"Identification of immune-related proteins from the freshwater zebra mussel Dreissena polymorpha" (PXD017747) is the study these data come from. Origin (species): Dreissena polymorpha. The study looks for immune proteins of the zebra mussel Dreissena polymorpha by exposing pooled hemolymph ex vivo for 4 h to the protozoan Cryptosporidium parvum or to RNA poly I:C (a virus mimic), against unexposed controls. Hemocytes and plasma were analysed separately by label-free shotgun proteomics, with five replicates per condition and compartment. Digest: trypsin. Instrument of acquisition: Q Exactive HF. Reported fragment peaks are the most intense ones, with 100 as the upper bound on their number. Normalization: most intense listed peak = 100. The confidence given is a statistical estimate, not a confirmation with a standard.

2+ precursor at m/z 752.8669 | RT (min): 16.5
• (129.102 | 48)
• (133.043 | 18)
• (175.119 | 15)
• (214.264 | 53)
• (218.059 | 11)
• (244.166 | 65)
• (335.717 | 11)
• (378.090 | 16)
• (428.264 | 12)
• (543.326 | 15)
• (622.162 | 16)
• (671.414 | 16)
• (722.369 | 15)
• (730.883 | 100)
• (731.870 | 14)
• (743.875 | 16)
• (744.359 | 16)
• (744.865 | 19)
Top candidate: C[Carbamidomethyl]GC[Carbamidomethyl]EDIVKGNKPK
Confidence in the match: secure, 99%
Elemental formula: C61H105N19O21S2; Theoretical neutral mass: 1503.7174 Da; Intensity explained: 53%; Cleavages seen: 6 of 12; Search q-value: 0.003; Protein match: Peptidase metallopeptidase domain-containing protein (DPMN_064345, A0A9D4CDF6); Measured neutral mass: 1503.719 Da; Residues whose order the peaks leave open: C1-G2, E4-D5, I6-V7, G9-K11, P12-K13
Fragment assignments: 244.166 [y2], 543.326 [y5], 671.414 [y6], 218.059 [b2], 378.090 [b3], 622.162 [b5], 129.102 [y1-H2O], 133.043 [a1], 744.359 [parent-NH3^2], 428.264 [int KGNK], 744.865 [parent-NH3^2 13C]